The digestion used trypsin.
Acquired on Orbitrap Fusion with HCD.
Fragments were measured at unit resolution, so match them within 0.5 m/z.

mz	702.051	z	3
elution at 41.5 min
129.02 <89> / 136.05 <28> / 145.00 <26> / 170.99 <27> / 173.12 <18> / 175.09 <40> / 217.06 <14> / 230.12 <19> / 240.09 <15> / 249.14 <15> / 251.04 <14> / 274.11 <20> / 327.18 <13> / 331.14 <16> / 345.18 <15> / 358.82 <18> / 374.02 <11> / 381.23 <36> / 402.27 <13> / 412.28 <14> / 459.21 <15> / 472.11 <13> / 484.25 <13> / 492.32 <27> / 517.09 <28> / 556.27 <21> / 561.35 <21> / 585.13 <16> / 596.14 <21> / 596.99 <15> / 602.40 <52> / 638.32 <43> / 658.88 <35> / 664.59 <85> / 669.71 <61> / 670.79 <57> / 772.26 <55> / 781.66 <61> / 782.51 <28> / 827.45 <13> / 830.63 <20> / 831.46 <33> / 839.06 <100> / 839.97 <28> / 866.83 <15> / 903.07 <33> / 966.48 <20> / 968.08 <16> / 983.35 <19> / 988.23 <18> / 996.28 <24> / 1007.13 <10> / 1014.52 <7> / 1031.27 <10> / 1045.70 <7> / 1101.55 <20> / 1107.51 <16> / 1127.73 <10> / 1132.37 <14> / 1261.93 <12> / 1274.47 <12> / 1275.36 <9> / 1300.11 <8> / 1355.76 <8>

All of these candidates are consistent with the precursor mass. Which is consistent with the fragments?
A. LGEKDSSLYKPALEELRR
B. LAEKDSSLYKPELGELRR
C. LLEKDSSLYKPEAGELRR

Best fit: A
How many b and y ions match? 15 for A, 6 for B and 7 for C.

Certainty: 99%
Annotation:
mz,ion
839.06,y14++
664.59,y17+++
781.66,y13++
602.40,y15+++ or a6+
638.32,y10++
175.09,y1+
903.07,y15++
136.05,imm. Y
492.32,y8++ or y12+++
170.99,b2+
996.28,y17++
561.35,b10++
556.27,y9++ or y4-NH3+
966.48,y8-NH3+
983.35,y8+
331.14,y2+